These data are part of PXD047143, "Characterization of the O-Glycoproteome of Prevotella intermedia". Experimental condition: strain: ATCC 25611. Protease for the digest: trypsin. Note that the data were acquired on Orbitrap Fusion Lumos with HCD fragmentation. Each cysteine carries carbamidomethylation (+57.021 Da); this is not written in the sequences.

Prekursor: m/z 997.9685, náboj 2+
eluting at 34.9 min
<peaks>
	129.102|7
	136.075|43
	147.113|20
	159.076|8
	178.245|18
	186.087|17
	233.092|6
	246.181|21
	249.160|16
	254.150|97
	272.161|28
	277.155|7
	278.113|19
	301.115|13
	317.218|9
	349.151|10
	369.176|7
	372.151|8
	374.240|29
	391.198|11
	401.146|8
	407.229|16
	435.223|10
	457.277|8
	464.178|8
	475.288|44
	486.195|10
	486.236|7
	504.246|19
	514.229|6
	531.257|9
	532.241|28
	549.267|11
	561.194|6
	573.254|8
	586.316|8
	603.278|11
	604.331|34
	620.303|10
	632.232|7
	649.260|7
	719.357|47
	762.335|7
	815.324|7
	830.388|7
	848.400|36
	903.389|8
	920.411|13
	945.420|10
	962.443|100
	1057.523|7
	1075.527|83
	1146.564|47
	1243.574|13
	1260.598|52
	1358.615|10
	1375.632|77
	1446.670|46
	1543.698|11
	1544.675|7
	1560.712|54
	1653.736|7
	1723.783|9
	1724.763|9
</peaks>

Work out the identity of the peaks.
129.102: y1-H2O | 136.075: imm Y | 147.113: y1 | 159.076: b2 | 186.087: int(NA) | 246.181: y2 | 249.160: int(LY-CO) | 254.150: b3-H2O | 272.161: b3 | 277.155: int(LY) | 278.113: int(YN) | 301.115: int(NAD) | 317.218: y3 | 349.151: int(YNA) | 372.151: int(ADNA) | 374.240: y4 | 391.198: int(LYN) | 407.229: a4 | 435.223: b4 | 457.277: y5-H2O | 464.178: int(YNAD) | 475.288: y5 | 531.257: b5-H2O | 532.241: b5-NH3 | 549.267: b5 | 586.316: y6-H2O | 603.278: b6-NH3 | 604.331: y6 | 620.303: b6 | 719.357: y7 | 830.388: y8-H2O | 848.400: y8 | 903.389: b9-NH3 | 920.411: b9 | 945.420: y9-NH3 | 962.443: y9 | 1057.523: y10-H2O | 1075.527: y10 | 1146.564: y11 | 1243.574: y12-NH3 | 1260.598: y12 | 1358.615: y13-NH3 | 1375.632: y13 | 1446.670: y14 | 1543.698: y15-NH3 | 1560.712: y15 | 1723.783: y16

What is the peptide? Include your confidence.
ASLYNADNALNEDETGAVK
Assignment confidence: secure, 99%

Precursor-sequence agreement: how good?
Since the calculated m/z is 997.9687, the error works out to -0.2 ppm.

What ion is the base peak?
Identity of m/z 962.443: y9 - the last 9 residues (NEDETGAVK), charge 1+.

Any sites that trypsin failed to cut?
None.

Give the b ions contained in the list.
b2, b3, b4, b5, b6 and b9.